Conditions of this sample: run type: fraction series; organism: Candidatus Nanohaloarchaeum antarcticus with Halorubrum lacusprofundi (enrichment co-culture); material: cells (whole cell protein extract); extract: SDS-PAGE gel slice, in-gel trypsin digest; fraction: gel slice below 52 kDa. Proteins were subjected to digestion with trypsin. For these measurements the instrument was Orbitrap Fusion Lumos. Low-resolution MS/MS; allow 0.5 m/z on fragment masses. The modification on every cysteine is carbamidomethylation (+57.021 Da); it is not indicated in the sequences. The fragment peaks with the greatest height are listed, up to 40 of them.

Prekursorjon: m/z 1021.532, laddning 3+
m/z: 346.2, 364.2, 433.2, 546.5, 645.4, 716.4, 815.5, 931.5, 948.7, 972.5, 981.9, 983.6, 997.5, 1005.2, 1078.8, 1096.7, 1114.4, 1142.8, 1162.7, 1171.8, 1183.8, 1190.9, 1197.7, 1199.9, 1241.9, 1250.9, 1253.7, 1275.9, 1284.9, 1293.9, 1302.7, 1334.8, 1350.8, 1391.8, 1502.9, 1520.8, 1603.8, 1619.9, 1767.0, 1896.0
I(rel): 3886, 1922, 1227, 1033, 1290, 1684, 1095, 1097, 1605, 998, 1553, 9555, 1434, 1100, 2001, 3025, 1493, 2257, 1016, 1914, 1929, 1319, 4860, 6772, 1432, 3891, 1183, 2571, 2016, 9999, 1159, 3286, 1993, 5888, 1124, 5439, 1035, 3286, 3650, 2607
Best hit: ISYISTGGGAFLEFVEGHTLPAVAVLEER [almost certain]
Mods: none | Formula: C140H216N34O43 | Backbone bonds with an ion: 21 of 28 | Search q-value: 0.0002 | Precursor neutral mass: 3061.574 Da
What each peak is: 1293.9 y25++ | 983.6 y9 | 1199.9 y23++ | 1391.8 y13 | 1520.8 y14 | 1197.7 y11 | 346.2 b3-H2O | 1767.0 y16 | 1334.8 y12 | 1619.9 y15 | 1096.7 y10 | 1896.0 y17 | 1142.8 y21++ | 1284.9 y25-H2O++ | 1078.8 y19++ | 364.2 b3 | 716.4 y6 | 948.7 y17++ | 1114.4 y20++ | 645.4 y5 | 433.2 y3 | 1005.2 y18++ | 815.5 y7 | 546.5 y4